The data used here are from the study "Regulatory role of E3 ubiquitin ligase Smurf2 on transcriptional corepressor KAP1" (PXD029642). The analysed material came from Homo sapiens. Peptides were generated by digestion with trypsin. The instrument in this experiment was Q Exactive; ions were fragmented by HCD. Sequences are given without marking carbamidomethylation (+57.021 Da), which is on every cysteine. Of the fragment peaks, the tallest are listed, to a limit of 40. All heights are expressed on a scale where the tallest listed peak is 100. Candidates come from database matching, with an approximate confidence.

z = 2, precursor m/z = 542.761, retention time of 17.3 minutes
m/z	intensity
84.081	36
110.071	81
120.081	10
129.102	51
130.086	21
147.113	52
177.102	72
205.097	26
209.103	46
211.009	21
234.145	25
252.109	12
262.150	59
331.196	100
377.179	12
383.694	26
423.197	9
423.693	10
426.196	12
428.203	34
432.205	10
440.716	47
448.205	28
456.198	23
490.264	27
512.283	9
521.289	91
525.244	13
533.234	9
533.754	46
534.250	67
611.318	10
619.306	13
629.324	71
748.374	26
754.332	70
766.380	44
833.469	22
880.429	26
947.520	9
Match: GFNHSPNPSK
Match probability: 0.99
Alternatives: none found
Modifications: none; Formula: C47H69N15O15; Bonds covered: 6 of 9; Protein: Zinc finger protein 195 (ZNF195, O14628); Residues: 390-399; Observed mass: 1083.507 Da; Order taken from the database: G1-F2, S5-N7
Interpreted peaks: 84.081 (immonium K-NH3), 110.071 (immonium H), 120.081 (immonium F), 129.102 (y1-H2O+), 130.086 (y1-NH3+), 147.113 (y1+), 177.102 (a2+), 205.097 (b2+), 234.145 (y2+), 252.109 (int NH), 331.196 (y3+), 383.694 (y7++), 426.196 (b8++), 428.203 (a4+), 432.205 (y8-NH3++), 440.716 (y8++), 456.198 (b4+), 533.754 (prec-H2O++), 534.250 (prec-NH3++), 611.318 (y6-H2O+), 629.324 (y6+), 748.374 (y7-H2O+), 754.332 (b7+), 766.380 (y7+), 880.429 (y8+)